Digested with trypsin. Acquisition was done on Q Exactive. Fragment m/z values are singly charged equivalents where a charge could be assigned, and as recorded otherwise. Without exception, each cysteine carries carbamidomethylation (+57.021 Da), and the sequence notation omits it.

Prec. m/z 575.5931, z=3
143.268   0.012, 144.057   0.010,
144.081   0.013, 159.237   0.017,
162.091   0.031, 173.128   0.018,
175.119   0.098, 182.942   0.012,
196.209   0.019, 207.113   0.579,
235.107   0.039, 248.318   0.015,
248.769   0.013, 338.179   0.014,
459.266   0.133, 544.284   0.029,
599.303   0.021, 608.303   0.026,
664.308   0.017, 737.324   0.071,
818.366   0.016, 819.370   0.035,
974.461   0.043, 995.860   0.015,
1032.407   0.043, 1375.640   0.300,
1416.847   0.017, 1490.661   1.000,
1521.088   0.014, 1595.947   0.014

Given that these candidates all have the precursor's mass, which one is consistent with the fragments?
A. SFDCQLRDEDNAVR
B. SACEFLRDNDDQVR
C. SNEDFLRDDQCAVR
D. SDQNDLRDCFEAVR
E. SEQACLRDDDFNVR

Answer: A (SFDCQLRDEDNAVR).

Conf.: 99%
Annotation:
- y1, 175.119
- a2, 207.113
- b2, 235.107
- y4, 459.266
- y9^2, 544.284
- y10-H2O^2, 599.303
- y10^2, 608.303
- y12-NH3^2, 737.324
- y7, 818.366
- y13^2, 819.370
- y8, 974.461
- y11, 1375.640
- y12, 1490.661